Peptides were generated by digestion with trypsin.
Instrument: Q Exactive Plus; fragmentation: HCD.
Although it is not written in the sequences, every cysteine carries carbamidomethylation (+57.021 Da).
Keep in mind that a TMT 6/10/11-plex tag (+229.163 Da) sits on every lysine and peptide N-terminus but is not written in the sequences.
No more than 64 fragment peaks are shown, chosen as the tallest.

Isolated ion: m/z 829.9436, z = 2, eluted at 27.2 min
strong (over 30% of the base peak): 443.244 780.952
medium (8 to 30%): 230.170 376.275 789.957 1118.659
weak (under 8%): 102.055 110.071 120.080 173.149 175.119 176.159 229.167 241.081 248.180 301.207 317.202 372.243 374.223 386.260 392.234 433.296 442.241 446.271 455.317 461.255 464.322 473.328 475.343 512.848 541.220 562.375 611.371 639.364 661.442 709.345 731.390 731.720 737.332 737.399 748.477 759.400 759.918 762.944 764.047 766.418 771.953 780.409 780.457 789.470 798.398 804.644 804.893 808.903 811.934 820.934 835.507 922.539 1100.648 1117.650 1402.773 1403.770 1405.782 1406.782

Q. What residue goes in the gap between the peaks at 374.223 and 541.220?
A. The separation is 166.997, consistent with serine (S) with phosphorylation at residue mass 166.998.

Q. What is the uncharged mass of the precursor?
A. By the relation M = (m/z − 1.00728) × 2, M is 1657.873 Da.

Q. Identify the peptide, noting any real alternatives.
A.
* SGS[Phospho]PVSSSVSVK (confident)

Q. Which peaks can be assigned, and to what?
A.
whole tag: 230.17
b1: 317.20
b2: 374.22
y1: 376.28
b3-H3PO4: 443.24
y2: 475.34
b3: 541.22
y3: 562.38
b5-H3PO4: 639.36
y4: 661.44
y5: 748.48
parent-H3PO4^2: 780.95
parent-H2O^2: 820.93
y6: 835.51
y7: 922.54
y9-H2O: 1100.65
y9: 1118.66

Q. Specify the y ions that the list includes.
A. y1, y2, y3, y4, y5, y6, y7 and y9.

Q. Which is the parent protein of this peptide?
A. Uncharacterized protein isoform X1 (LOC568664, A0AC58IGN8), residues 170 to 181.

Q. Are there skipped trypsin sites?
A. No missed sites.

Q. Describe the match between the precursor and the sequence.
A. m/z calculated: 829.9420. Resulting error: +2.0 ppm.